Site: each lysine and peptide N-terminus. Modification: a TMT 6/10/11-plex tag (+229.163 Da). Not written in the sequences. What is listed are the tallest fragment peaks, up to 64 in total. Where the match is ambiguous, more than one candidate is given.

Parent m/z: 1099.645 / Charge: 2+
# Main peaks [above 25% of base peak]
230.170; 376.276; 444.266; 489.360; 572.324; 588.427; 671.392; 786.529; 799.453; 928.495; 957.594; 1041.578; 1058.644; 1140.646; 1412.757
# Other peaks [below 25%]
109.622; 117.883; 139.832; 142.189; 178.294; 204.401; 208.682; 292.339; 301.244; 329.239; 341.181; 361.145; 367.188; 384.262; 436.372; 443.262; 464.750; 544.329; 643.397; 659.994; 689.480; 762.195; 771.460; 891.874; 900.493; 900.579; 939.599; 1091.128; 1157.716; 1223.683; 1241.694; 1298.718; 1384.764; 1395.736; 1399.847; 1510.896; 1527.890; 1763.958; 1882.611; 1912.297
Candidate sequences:
  VDQVQEIVTGNPTVIK - 99%
Mods: only the fixed ones
Molecular formula: C92[13C]8H170N22[15N]2O30
Calculated mass: 2197.2724 Da
Bond coverage: 15 of 15
Protein: Ras GTPase-activating-like protein IQGAP1 (IQGAP1, A0A8C0RAA7)
Species: Canis lupus
Precursor neutral mass: 2197.275 Da
Residues whose order the peaks leave open: none
Fragment annotation: y1 +K = 376.276 | y2 +I = 489.360 | y3 +V = 588.427 | y4 +T = 689.480 | y5 +P = 786.529 | y6 +N = 900.579 | y7 +G = 957.594 | y8 +T = 1058.644 | y9 +V = 1157.716 | y11 +EI = 1399.847 | y12 +Q = 1527.890 | b1 +V = 329.239 | b2 +D = 444.266 | b3 +Q = 572.324 | b4 +V = 671.392 | b5 +Q = 799.453 | b6 +E = 928.495 | b7 +I = 1041.578 | b8 +V = 1140.646 | b9 +T = 1241.694 | b10 +G = 1298.718 | b11 +N = 1412.757 | b9-18 = 1223.683 | b11-17 = 1395.736 | a1 = 301.244 | a3 = 544.329 | a4 = 643.397 | a5 = 771.460 | a6 = 900.493 | a11 = 1384.764 | precursor-17^2 = 1091.128 | cleaved tag = 230.170

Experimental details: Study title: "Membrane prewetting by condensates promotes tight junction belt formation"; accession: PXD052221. The specimen is from Canis lupus familiaris. Recorded for this sample: strain: MDCK-II. The peptides result from digestion with trypsin. The mass spectrometer used for acquisition was Orbitrap Fusion Lumos.